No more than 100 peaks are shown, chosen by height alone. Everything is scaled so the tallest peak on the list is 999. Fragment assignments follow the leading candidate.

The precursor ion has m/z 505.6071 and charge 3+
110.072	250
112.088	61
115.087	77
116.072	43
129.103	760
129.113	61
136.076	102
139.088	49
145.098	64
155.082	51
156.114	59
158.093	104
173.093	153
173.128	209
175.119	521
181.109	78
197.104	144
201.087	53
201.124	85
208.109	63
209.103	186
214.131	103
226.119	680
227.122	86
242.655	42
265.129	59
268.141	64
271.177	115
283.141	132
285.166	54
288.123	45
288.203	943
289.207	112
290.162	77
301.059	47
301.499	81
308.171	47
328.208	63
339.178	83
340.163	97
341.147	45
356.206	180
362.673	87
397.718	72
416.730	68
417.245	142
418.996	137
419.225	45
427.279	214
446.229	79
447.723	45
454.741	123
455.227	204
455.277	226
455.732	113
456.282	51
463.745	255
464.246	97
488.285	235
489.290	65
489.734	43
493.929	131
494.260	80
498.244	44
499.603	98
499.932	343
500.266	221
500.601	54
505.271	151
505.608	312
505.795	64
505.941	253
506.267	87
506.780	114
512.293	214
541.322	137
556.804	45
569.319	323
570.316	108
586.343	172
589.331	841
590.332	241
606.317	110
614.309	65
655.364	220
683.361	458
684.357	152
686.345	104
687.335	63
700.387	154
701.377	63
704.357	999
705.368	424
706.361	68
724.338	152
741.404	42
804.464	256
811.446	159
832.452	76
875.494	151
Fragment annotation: {"175.119": "y1 +R", "288.203": "y2 +I", "417.245": "y3 +E", "488.285": "y4 +A", "589.331": "y5 +T", "704.357": "y6 +D", "832.452": "y7 +K", "416.730": "y7 2+", "214.131": "b2 +GR", "285.166": "b3 +A", "356.206": "b4 +A", "455.277": "b5 +V", "512.293": "b6 +G", "569.319": "b7 +G", "683.361": "b8 +N", "811.446": "b9 +K", "463.745": "b10 2+ +D", "614.309": "b13 2+ +TAE", "158.093": "y1-NH3", "271.177": "y2-NH3", "686.345": "y6-H2O", "687.335": "y6-NH3", "197.104": "b2-NH3", "268.141": "b3-NH3", "339.178": "b4-NH3", "397.718": "b9-NH3 2+", "454.741": "b10-H2O 2+", "455.227": "b10-NH3 2+", "328.208": "a4", "427.279": "a5", "541.322": "a7", "655.364": "a8", "499.603": "prec-H2O 3+", "499.932": "prec-NH3 3+", "505.608": "prec 3+", "145.098": "int TA-CO", "155.082": "int TA-H2O", "173.093": "int TA", "201.087": "int AE", "112.088": "immonium R-NH3", "129.113": "immonium R", "289.207": "y2 13C", "455.732": "b10-NH3 2+ 13C", "456.282": "b5 13C", "464.246": "b10 2+ 13C", "489.290": "y4 13C", "500.266": "prec-NH3 3+ 13C", "500.601": "prec-NH3 3+ 13C2", "505.941": "prec 3+ 13C", "590.332": "y5 13C"}
Rank 1: GRAAVGGNKDTAEIR
Confidence: 0.99
Lower-ranked matches: none
Formula: C61H107N23O22
Precursor error: +2.2 ppm
Matched intensity: 61%
Cleavages seen: 13 of 14
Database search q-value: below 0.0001
Residues the ladder does not order: G1-R2

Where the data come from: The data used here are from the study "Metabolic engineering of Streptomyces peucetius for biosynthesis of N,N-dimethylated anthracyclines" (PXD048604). The sample is from Streptomyces peucetius subsp. caesius. Enzyme: trypsin. Mass spectrometer Q Exactive HF, fragmentation HCD.